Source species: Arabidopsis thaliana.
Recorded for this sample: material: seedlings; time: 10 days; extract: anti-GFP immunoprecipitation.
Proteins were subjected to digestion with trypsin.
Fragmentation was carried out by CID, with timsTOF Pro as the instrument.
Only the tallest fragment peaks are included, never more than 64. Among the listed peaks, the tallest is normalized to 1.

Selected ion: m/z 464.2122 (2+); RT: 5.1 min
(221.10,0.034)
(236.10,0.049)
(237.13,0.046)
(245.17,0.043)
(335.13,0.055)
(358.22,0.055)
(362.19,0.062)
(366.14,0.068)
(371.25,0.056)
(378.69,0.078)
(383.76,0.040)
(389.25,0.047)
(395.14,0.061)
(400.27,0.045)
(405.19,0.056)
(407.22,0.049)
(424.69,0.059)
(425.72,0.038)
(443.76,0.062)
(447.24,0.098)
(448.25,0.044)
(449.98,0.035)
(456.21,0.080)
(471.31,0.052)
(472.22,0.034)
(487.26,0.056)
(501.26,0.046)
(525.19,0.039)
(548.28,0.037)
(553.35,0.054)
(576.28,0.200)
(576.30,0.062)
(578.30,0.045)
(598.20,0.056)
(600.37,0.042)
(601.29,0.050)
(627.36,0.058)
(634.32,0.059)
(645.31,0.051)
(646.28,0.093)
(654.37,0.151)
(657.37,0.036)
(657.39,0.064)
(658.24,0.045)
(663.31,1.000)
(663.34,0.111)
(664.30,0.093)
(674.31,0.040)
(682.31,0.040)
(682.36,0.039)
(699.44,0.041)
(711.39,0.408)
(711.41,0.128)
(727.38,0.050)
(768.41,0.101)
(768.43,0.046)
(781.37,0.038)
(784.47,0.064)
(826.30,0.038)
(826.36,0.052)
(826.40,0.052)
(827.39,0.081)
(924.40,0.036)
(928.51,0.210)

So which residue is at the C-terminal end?
It is arginine (R).

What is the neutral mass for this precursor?
926.410 Da, where the mass equals 2 times (m/z − 1.00728).

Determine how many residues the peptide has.
Number of residues: 8.

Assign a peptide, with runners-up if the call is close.
TYSESNAR - 0.99

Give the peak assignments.
447.24 [y4], 576.28 [y5], 646.28 [y6-NH3], 663.31 [y6], 826.36 [y7]

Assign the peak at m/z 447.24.
m/z 447.24 is due to y4, that is, the last 4 residues (SNAR), charge 1+.

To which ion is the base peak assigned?
That's y6 at m/z 663.31, in other words the last 6 residues (SESNAR), charge 1+.

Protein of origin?
Protein LEO1 homolog (VIP4, Q9FNQ0), residues 318 to 325 (other genes whose proteins hold it: 2).

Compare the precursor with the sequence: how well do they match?
With a calculated m/z of 464.2120, the error comes to +0.5 ppm.